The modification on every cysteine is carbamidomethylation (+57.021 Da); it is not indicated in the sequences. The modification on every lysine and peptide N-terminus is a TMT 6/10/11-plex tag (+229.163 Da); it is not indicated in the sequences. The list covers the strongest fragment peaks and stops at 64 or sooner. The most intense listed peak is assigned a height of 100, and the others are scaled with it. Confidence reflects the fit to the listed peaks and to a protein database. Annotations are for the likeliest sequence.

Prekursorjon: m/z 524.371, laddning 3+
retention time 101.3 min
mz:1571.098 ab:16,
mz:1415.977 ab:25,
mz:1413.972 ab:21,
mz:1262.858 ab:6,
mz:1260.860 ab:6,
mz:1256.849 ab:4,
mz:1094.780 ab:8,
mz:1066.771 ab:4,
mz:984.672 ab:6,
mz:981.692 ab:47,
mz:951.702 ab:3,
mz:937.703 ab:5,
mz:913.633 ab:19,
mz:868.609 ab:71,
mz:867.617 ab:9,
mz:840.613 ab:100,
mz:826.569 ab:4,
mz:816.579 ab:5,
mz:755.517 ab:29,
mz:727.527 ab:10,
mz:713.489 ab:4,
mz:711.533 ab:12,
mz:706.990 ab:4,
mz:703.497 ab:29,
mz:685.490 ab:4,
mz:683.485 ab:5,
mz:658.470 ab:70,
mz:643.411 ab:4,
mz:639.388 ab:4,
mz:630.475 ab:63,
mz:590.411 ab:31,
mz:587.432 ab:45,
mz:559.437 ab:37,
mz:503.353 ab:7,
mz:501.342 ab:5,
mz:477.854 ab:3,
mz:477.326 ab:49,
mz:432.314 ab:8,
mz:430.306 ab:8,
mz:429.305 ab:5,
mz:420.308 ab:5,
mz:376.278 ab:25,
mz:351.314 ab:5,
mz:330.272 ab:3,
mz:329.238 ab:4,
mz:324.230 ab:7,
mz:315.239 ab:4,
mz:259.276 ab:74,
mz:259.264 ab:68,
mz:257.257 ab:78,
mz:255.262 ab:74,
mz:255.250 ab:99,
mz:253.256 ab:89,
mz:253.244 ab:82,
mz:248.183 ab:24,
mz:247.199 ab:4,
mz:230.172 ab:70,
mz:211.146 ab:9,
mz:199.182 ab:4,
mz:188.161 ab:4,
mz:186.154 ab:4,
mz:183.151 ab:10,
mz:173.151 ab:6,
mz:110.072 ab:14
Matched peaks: y1 +K at 376.28, y2 +T at 477.33, y3 +I at 590.41, y4 +L at 703.50, y5 +I at 816.58, y6 +P at 913.63, y7 +A at 984.67, b1 +K at 587.43, b2 +A at 658.47, b3 +P at 755.52, b4 +I at 868.61, b5 +L at 981.69, b6 +I at 1094.78, y4-H2O at 685.49, a1 at 559.44, a2 at 630.48, a3 at 727.53, a4 at 840.61, parent at 1571.10, internal PIL at 324.23, tag ion at 230.17
Putative peptide: KAPILITK
Certainty: 99%
Chemical formula: C66[13C]12H138N13[15N]3O16 | Calculated mass: 1570.0790 Da | Share of listed intensity explained: 48% | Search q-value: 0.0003 | Organism: Mytilus galloprovincialis | Order not shown by the fragments: none

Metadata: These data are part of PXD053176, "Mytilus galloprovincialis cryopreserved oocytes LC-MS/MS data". The sample was obtained from Mytilus galloprovincialis. Experimental condition: material: oocytes; multiplexed conditions: seawater control, DMSO 1.5 M, ethylene glycol 1.5 M, each cryoprotectant with flash freezing or monitored slow freezing; fraction: 8. Digested with trypsin. Instrument | LTQ Orbitrap Elite.